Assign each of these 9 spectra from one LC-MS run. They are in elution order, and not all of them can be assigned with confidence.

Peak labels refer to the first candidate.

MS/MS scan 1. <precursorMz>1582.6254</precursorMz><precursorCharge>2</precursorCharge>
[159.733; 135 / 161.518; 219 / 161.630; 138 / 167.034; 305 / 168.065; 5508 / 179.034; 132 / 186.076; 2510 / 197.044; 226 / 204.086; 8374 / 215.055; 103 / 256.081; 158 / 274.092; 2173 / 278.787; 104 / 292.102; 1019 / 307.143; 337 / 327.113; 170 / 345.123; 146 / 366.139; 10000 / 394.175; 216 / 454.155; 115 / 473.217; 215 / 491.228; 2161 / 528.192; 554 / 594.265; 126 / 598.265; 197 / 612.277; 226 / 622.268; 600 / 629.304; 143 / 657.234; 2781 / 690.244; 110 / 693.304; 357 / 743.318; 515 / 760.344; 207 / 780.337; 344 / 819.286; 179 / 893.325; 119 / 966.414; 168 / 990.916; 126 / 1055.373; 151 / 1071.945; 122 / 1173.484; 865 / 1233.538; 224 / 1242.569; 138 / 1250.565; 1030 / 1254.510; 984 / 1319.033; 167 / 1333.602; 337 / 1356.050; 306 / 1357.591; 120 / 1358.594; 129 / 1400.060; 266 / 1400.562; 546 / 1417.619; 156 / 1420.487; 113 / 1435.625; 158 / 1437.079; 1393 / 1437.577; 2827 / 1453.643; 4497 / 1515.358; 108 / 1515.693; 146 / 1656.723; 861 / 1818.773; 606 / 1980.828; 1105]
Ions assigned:
y_2+ +C[+57.0215]K: 307.14
y_3+ +S: 394.18
y_4+ +P: 491.23
y_5+ +M: 622.27
y_6+ +A: 693.30
y_7+ +S: 780.34
y_8+ +W: 966.41
b_6+: 629.30
b_7+ +M: 760.34
y_4-H2O+: 473.22
b_6-NH3+: 612.28
b_7-NH3+: 743.32
ox HexNAc-2H2O: 168.07
ox HexNAc-H2O: 186.08
ox HexNAc: 204.09
ox NeuAc-H2O: 274.09
ox NeuAc: 292.10
ox HexHexNAc: 366.14
ox Hex2HexNAc: 528.19
ox HexHexNAcNeuAc: 657.23
Y4++: 990.92
Y5++: 1071.95
Y0+: 1250.57
Y1+: 1453.64
Y2+: 1656.72
Y3+: 1818.77
Y4+: 1980.83
int. PSC[+57.0215]-H2O: 327.11
int. PSC[+57.0215]: 345.12
Best candidate: LGN[+1913.6770]WSAMPSC[+57.0215]K
Est. probability: 0.90
Neutral mass: 3163.236 Da

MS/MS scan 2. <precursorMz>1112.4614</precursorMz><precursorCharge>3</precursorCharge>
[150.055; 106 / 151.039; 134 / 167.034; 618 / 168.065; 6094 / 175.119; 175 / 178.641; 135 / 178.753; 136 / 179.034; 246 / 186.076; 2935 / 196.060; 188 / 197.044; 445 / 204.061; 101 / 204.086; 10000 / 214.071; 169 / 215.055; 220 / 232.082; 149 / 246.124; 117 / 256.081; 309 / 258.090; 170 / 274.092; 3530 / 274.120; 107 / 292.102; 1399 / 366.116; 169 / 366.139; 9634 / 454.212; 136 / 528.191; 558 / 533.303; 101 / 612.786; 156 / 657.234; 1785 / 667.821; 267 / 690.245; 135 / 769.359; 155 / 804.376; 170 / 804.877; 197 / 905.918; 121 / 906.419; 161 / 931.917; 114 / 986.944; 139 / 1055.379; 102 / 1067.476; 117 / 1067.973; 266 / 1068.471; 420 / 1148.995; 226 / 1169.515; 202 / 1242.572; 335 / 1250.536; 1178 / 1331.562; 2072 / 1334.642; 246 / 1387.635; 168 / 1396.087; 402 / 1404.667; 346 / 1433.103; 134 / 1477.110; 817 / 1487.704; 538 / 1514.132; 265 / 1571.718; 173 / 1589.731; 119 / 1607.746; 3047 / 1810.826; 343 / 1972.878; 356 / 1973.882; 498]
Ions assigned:
y_1+ +R: 175.12
y_5+: 533.30
b_2+ +SW: 274.12
a_2+: 246.12
ox HexNAc-2H2O: 168.07
ox HexNAc-H2O: 186.08
ox HexNAc: 204.09
ox HexHexNAc: 366.14
ox Hex2HexNAc: 528.19
Y1++: 804.38
Y2++: 905.92
Y3++: 986.94
Y4++: 1067.97
Y5++: 1149.00
Y0+: 1404.67
Y1+: 1607.75
Y2+: 1810.83
Y3+: 1972.88
Y1++ isotope: 804.88
Y2++ isotope: 906.42
Y4++ isotope: 1068.47
Y3+ isotope: 1973.88
Best candidate: SWPAVGNC[+57.0215]SSALR carrying about 1931 Da of N-glycan of unsettled composition
Est. probability: 0.90
Neutral mass: 3334.362 Da

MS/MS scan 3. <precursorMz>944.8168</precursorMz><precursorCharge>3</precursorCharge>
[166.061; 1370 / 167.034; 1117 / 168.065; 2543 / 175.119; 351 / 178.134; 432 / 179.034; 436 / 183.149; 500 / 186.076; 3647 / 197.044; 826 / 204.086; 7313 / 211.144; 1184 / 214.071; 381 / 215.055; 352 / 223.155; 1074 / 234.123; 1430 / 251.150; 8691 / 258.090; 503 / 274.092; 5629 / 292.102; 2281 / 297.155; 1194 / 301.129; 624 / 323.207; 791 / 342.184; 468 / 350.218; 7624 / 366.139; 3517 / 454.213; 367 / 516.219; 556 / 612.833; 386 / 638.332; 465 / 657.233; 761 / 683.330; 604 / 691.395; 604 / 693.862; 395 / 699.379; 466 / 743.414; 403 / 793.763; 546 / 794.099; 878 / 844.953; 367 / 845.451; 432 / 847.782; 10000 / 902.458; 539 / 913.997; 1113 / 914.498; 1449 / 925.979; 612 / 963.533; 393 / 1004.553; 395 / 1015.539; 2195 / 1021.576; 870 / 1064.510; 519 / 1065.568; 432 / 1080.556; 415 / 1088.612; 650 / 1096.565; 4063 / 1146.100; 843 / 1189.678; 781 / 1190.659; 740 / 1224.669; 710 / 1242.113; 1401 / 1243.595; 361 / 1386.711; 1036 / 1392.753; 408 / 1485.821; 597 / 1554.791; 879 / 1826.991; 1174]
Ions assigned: no ion series assigned
Best candidate: unidentified
Neutral mass: 2831.429 Da

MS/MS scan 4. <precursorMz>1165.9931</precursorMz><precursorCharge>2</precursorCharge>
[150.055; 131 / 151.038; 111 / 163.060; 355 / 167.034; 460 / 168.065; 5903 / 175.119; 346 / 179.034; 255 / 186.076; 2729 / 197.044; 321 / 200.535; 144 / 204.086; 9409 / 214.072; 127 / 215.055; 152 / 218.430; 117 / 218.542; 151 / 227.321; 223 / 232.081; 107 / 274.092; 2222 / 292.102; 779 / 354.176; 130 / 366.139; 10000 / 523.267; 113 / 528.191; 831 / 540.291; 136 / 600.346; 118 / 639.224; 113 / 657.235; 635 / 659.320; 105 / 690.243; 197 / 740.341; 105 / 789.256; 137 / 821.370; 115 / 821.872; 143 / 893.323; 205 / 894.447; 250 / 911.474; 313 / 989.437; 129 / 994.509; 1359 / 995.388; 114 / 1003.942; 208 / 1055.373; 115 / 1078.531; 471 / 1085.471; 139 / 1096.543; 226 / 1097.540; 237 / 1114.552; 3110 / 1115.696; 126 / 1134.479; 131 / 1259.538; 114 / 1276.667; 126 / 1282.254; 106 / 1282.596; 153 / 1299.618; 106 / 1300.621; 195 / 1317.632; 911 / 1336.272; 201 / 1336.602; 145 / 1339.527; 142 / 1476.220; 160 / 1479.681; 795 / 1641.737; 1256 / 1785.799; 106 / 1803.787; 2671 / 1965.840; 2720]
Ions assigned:
y_1+ +R: 175.12
y_4+ +FAF: 540.29
y_4-NH3+: 523.27
b_4-H2O+: 354.18
ox HexNAc-2H2O: 168.07
ox HexNAc-H2O: 186.08
ox HexNAc: 204.09
ox HexHexNAc: 366.14
ox Hex2HexNAc: 528.19
Y2++: 659.32
Y3++: 740.34
Y4++: 821.37
Y0+: 911.47
Y1+: 1114.55
Y2+: 1317.63
Y3+: 1479.68
Y4+: 1641.74
Y5+: 1803.79
Y4++ isotope: 821.87
Best candidate: NGSLFAFR carrying about 1420 Da of N-glycan of unsettled composition
Est. probability: 0.90
Neutral mass: 2329.972 Da

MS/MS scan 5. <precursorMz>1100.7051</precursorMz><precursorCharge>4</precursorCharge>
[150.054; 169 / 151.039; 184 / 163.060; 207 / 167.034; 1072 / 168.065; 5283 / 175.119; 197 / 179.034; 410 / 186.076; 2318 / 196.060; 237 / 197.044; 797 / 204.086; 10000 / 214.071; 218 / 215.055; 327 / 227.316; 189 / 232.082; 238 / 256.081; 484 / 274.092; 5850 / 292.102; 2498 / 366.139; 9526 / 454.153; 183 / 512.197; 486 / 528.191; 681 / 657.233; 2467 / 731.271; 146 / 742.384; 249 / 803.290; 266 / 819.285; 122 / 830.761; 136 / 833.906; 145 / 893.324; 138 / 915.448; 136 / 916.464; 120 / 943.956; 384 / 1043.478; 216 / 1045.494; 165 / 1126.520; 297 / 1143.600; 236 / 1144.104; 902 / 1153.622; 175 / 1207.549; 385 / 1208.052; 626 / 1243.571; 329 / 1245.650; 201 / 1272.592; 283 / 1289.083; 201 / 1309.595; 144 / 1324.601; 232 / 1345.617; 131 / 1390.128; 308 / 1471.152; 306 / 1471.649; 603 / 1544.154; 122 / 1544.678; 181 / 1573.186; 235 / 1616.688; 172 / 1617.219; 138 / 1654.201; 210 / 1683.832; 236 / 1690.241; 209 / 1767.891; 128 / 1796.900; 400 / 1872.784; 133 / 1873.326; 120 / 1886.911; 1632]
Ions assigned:
y_1+ +R: 175.12
y_5+: 742.38
y_8+ +GED: 1043.48
y_10+ +TQ: 1272.59
ox HexNAc-2H2O: 168.07
ox HexNAc-H2O: 186.08
ox HexNAc: 204.09
ox NeuAc-H2O: 274.09
ox NeuAc: 292.10
ox HexHexNAc: 366.14
ox HexHexNAcFuc: 512.20
ox Hex2HexNAc: 528.19
ox HexHexNAcNeuAc: 657.23
Y1++: 943.96
Y2++: 1045.49
Y3++: 1126.52
Y4++: 1207.55
Y0+: 1683.83
Y1+: 1886.91
Y4++ isotope: 1208.05
Best candidate: LAN[+2715.9626]LTQGEDQYYLR
Est. probability: 0.90
Neutral mass: 4398.791 Da

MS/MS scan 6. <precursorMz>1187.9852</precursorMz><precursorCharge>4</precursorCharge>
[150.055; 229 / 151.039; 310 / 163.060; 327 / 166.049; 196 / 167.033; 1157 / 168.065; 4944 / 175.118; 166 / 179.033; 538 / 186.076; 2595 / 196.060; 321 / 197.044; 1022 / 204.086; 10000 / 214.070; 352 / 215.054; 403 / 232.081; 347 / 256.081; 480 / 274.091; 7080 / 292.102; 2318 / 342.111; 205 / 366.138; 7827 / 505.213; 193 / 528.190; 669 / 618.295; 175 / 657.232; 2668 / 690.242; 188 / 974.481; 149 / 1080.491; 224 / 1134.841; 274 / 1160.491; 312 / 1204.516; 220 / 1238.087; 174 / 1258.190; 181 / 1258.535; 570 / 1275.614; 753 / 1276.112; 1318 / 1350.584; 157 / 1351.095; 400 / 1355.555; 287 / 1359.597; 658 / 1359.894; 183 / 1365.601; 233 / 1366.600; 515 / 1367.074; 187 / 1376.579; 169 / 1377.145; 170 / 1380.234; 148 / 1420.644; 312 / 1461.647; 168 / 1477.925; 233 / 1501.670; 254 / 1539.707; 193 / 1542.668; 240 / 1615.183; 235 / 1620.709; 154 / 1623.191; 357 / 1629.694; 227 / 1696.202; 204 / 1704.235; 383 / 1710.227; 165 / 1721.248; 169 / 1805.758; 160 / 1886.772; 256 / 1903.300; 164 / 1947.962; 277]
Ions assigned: no ion series assigned
Best candidate: unknown
Neutral mass: 4747.912 Da

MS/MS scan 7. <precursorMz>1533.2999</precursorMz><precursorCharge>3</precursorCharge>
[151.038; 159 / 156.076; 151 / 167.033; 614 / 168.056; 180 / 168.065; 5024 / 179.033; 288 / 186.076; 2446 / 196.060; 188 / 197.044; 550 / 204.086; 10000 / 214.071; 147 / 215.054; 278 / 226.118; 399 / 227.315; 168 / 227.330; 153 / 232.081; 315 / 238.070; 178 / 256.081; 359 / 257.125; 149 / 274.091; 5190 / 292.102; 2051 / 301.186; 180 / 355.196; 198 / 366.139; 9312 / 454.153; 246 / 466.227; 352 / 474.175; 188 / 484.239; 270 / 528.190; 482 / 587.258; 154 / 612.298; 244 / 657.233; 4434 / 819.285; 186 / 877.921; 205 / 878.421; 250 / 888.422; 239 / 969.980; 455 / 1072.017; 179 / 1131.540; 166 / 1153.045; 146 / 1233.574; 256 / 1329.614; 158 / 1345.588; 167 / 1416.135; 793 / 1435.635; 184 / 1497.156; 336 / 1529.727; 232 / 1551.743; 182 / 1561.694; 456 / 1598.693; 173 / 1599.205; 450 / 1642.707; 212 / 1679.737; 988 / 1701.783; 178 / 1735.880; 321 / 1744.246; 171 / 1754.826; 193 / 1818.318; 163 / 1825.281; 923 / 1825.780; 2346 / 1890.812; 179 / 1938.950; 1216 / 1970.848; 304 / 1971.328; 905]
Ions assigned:
y_1+ +H: 156.08
y_2+ +T: 257.13
y_4+ +GC[+57.0215]: 474.18
y_5+ +L: 587.26
y_8+ +TSL: 888.42
y_14+: 1551.74
ox HexNAc-2H2O: 168.07
ox HexNAc-H2O: 186.08
ox HexNAc: 204.09
ox NeuAc-H2O: 274.09
ox NeuAc: 292.10
ox HexHexNAc: 366.14
ox Hex2HexNAc: 528.19
ox HexHexNAcNeuAc: 657.23
Y1++: 969.98
Y4++: 1233.57
Y0+: 1735.88
Y1+: 1938.95
int. PQ: 226.12
Best candidate: ALPQPQN[+2861.0001]VTSLLGC[+57.0215]TH isolated at M+1
Est. probability: 0.90
Neutral mass: 4596.878 Da (M+1 peak)

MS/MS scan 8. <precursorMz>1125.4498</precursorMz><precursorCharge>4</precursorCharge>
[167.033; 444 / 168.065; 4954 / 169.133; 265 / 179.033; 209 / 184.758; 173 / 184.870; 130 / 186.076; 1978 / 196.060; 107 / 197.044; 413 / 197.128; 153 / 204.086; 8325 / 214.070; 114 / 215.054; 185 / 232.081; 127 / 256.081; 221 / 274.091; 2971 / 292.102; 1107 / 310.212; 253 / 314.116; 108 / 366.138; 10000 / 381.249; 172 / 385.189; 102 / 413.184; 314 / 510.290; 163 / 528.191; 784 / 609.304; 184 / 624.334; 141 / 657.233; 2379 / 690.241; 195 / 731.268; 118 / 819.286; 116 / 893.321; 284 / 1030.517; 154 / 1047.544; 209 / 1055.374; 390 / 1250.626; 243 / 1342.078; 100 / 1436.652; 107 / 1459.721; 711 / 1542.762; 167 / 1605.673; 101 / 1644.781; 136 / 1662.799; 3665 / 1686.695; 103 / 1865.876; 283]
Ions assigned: no ion series assigned
Best candidate: not identified
Neutral mass: 4497.770 Da

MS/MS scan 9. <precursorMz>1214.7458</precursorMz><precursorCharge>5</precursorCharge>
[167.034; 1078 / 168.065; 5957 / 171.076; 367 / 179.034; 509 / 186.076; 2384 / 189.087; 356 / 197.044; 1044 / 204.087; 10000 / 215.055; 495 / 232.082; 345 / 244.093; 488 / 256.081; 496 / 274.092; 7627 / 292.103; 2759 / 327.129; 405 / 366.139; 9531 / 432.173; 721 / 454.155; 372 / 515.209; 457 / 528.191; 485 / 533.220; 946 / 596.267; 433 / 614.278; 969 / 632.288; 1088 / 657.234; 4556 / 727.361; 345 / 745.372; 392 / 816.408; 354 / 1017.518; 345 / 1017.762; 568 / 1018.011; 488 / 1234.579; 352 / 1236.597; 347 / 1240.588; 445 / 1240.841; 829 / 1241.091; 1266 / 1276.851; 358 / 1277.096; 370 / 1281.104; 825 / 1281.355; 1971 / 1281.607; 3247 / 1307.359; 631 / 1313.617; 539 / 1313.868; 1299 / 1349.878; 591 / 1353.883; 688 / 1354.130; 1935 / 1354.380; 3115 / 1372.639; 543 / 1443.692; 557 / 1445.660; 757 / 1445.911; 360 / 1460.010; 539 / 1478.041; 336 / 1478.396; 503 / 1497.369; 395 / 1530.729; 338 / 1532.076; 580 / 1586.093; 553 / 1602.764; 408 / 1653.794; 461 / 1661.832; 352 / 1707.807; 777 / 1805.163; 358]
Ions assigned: no ion series assigned
Best candidate: none found
Neutral mass: 6068.693 Da

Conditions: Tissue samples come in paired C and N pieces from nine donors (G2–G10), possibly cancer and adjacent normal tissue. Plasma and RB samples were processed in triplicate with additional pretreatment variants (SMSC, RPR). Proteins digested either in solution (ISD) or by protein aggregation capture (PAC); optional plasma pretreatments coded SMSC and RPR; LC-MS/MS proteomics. The sample: material: plasma. Protease for the digest: trypsin. The experiment used HCD for fragmentation.